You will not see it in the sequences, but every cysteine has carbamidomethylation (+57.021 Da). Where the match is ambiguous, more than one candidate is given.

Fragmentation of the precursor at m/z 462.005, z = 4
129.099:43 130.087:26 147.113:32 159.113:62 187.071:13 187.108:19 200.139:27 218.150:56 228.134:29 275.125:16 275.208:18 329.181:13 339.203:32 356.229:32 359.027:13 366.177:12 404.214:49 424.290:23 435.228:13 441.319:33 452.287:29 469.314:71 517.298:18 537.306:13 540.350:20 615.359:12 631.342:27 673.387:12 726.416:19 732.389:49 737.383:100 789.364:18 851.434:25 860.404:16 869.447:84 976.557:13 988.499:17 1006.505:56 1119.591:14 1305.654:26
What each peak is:
y1 +K: 147.113
y2 +A: 218.150
y4 +GE: 404.214
y5 +I: 517.298
y6 +N: 631.342
y7 +T: 732.389
y8 +H: 869.447
y8²⁺: 435.228
y9 +H: 1006.505
y10 +I: 1119.591
y12 +AD: 1305.654
b3 +KLN: 356.229
b4 +I: 469.314
b5 +A: 540.350
b7 +AD: 726.416
b9 +IH: 976.557
y1-NH3: 130.087
y2-H2O: 200.139
y3-H2O: 329.181
y8-H2O: 851.434
y9-H2O: 988.499
b3-NH3: 339.203
b4-NH3: 452.287
a4: 441.319
AD internal: 187.071
LN internal: 228.134
HH internal: 275.125
DIH internal: 366.177
Possible identities:
* KLNIAADIHHTNIGEAK (0.99)
Elemental formula: C80H133N25O25
Theoretical neutral mass: 1843.9904 Da
Intensity explained: 71%
Bonds covered: 12 of 16
From protein: PTS sugar transporter subunit IIB (FUT82_11200, A0A0B7GUK2)
Location: 28-44
Order not shown by the fragments: K1-N3, A6-D7, G14-E15

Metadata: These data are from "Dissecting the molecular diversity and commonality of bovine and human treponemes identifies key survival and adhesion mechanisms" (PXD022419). Recorded for this sample: organism: Treponema phagedenis; material: cell pellet. For digestion, trypsin was used. Note that the instrument was Q Exactive.